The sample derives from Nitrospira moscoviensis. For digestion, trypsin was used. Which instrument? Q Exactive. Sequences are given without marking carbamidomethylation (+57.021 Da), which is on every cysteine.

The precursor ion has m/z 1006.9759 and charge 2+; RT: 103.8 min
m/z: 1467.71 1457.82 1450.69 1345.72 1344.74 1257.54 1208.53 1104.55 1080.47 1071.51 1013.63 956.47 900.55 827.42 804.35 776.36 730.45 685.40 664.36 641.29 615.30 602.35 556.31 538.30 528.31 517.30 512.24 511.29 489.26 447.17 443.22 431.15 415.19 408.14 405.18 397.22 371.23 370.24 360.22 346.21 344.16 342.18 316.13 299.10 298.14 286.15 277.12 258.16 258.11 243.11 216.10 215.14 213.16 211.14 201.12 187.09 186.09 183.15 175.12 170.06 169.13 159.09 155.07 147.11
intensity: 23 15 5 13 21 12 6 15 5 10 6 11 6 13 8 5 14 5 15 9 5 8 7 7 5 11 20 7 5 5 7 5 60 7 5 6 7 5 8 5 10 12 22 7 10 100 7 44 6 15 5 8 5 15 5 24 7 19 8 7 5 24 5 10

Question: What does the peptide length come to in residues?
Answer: 15 residues in total.

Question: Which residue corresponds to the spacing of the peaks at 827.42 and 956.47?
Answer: The difference is 129.05, which corresponds to glutamate (E), residue mass 129.04.

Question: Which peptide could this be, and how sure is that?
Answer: VWEMPLWDEYFEQLK
ID confidence: 0.99
Other contenders: none in contention

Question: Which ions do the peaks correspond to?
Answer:
b(2) 286.15
b(3) 415.19
a(2) 258.16
Imm-W 159.09
y(11) 1467.71
internal WE 316.13
internal PLWD 512.24
internal PL-CO 183.15
y(5) 664.36
internal PL 211.14
y(6) 827.42
y(4) 517.30
y(7) 956.47
y(8) 1071.51
y(1) 147.11
internal PLWDE 641.29
internal PLWDEY 804.35
y(3)-NH3 371.23
internal DEY 408.14
internal FE 277.12
internal EQ 258.11
internal PLW 397.22
internal FEQ 405.18
y(3)-H2O 370.24
internal WEM 447.17
y(11)-NH3 1450.69

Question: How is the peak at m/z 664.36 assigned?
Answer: Identity of m/z 664.36: y(5) - the last 5 residues (FEQLK), charge 1+.

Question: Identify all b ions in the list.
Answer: b2 and b3.

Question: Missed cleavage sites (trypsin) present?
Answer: There are none.